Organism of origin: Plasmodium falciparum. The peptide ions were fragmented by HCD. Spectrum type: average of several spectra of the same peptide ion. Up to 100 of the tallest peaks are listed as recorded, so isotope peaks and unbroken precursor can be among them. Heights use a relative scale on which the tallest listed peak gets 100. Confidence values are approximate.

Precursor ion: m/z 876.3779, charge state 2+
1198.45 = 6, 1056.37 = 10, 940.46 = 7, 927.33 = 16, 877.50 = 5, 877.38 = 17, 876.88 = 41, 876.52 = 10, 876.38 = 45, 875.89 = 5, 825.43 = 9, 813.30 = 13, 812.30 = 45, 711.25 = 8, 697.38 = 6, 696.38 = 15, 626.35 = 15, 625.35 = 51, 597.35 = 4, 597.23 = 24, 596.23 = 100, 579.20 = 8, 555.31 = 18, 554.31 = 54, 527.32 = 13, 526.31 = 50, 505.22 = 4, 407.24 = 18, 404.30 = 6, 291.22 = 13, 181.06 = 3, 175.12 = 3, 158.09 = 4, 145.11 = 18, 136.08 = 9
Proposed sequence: [iTRAQ4plex]-VYFAAEDTDC[Carbamidomethyl]C[Carbamidomethyl]TR
ID confidence: almost certain, 99%
Calculated mass: 1750.7413 Da
Cleavages seen: 9 of 12
Assigned peaks: 596.23 y4, 554.31 b3, 625.35 b4, 526.31 a3, 812.30 y6, 876.38 prec++, 876.88 prec++ 13C, 597.23 y4 13C, 145.11 intact tag, 407.24 b2, 555.31 b3 13C, 877.38 prec++ 13C2, 927.33 y7, 626.35 b4 13C, 696.38 b5, 813.30 y6 13C, 527.32 a3 13C, 1056.37 y8, 136.08 imm Y, 825.43 b6, 579.20 y4-NH3, 711.25 y5, 940.46 b7, 697.38 b5 13C, 1198.45 y10, 597.35 a4, 158.09 y1-NH3, 175.12 y1